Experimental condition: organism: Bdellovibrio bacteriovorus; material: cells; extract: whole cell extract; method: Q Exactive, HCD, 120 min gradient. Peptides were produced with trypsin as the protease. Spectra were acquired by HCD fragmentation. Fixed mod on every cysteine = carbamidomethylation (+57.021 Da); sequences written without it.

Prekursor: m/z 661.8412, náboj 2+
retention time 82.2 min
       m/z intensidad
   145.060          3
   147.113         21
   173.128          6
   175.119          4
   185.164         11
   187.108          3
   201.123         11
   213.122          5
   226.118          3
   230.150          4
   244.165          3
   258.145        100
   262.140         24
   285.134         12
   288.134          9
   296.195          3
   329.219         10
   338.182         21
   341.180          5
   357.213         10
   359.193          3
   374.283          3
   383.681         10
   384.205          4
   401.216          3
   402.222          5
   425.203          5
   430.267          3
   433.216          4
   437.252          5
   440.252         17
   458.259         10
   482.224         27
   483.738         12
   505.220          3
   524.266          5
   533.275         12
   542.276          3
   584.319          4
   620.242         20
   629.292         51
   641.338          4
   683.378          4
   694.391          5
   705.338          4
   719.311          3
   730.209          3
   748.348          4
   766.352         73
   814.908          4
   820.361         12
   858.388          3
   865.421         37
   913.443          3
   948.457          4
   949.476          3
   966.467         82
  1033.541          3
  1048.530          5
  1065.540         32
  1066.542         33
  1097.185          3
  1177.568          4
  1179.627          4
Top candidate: SGLVTVHFGYDK [very strong, 99%]
Modified residues: none
Molecular formula: C61H91N15O18
Theoretical neutral mass: 1321.6667 Da
Precursor mass error: +0.9 ppm
Explained intensity: 82%
Bond coverage: 10 of 11
From protein: Peptidoglycan-associated lipoprotein (pal, A0A1Z3NBG7)
Residues: 59-70
Taxon: Bdellovibrio bacteriovorus
Measured neutral mass: 1321.668 Da
Specificity: one end was not made by the enzyme
Order not shown by the fragments: S1-G2
Matched peaks: b3 (258.145), y8 (966.467), y6 (766.352), y5 (629.292), y7 (865.421), y9 iso1 (1066.542), y9 (1065.540), y4 (482.224), y2 (262.140), internal TVH (338.182), y1 (147.113), b5-H2O (440.252), y8²⁺ (483.738), y9²⁺ (533.275), internal HF (285.134), internal VT (201.123), y6²⁺ (383.681), a4 (329.219), b4 (357.213), b5 (458.259), internal VT-CO (173.128), internal VTVH (437.252), y9-H2O²⁺ (524.266), y3 (425.203), b7 (694.391), y8-H2O (948.457), a3 (230.150), y6-H2O (748.348), internal VHF (384.205), y7²⁺ (433.216), b2 (145.060), internal HFGY (505.220), a5 (430.267)